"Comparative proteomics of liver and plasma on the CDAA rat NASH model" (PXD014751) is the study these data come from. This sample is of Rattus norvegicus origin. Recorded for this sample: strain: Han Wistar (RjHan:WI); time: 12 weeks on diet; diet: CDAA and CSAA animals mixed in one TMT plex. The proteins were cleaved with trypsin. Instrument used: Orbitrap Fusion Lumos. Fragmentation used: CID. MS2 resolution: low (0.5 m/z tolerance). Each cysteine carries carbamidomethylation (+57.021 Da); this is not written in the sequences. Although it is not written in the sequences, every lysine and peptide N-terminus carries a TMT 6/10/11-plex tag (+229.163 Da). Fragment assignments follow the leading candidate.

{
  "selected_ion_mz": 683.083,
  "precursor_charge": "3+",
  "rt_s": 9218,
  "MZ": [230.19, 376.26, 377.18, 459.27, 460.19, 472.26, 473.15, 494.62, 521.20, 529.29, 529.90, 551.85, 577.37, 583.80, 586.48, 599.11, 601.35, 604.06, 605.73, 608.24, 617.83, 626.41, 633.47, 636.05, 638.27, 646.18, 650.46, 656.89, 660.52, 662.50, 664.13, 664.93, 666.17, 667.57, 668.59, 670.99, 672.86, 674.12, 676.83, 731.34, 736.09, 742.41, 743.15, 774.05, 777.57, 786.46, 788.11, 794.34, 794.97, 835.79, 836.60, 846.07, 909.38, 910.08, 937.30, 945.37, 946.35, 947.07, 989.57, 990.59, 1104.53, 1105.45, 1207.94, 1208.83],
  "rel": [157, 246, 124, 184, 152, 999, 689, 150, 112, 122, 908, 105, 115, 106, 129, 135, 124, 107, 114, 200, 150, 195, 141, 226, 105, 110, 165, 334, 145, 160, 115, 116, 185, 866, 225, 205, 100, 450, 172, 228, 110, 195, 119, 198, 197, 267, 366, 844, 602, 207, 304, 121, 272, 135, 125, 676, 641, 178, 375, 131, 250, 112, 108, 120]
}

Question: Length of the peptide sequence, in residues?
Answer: Its length is 12 residues.

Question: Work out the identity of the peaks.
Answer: y1 +K 376.26, y3 +IP 586.48, y4(2+) +K 472.26, y5(2+) +D 529.90, y7(2+) +PD 636.05, y9(2+) +SL 736.09, y10(2+) +T 786.46, b3 +FVT 577.37, b7 989.57, b8 +D 1104.53, b9(2+) +K 731.34, b10(2+) +I 788.11, b11(2+) +P 836.60, b5 or y10-H2O(2+) 777.57, b7 isotope 990.59, b8 isotope 1105.45

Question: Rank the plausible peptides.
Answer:
#1 FVTSLPDDKIPK	0.99

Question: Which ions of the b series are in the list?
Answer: b3, b7, b8, b9, b10 and b11.

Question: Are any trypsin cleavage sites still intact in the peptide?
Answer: Missed sites: 1, after K9.

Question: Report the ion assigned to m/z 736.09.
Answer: The identity of the m/z 736.09 peak is y9(2+): the last 9 residues (SLPDDKIPK), charge 2+.